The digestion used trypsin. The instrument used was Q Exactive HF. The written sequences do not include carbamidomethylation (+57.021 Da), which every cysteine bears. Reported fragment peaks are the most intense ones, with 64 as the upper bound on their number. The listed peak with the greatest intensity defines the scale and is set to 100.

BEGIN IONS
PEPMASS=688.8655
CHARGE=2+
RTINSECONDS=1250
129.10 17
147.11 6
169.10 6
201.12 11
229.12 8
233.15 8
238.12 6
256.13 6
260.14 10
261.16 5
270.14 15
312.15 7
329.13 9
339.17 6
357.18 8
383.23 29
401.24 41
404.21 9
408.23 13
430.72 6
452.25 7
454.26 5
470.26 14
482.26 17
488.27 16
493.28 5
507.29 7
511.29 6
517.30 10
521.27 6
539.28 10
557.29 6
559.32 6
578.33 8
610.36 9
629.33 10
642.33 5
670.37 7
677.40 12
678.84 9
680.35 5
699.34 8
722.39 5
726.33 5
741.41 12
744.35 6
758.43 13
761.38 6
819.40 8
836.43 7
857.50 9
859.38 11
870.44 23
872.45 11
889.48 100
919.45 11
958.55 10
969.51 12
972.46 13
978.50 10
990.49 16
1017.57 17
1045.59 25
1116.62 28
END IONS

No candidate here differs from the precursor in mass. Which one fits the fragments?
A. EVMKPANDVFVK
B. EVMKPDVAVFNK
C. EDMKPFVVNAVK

Answer: B (EVMKPDVAVFNK).

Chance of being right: 99%
Matched peaks: 129.10 -> y(1)-H2O; 147.11 -> y(1); 201.12 -> a(2); 229.12 -> b(2); 261.16 -> y(2); 312.15 -> int PDV; 408.23 -> y(3); 482.26 -> int PDVAV; 507.29 -> y(4); 578.33 -> y(5); 677.40 -> y(6); 680.35 -> p-NH3(2+); 870.44 -> b(8); 872.45 -> y(8)-NH3; 889.48 -> y(8); 969.51 -> b(9); 1017.57 -> y(9)
Apparently also in the isolation window: CPASTVQILGAEK (2+, m/z 687.36): 329.13 -> b(3); 404.21 -> y(4); 517.30 -> y(5); 857.50 -> y(8); 958.55 -> y(9); 1045.59 -> y(10)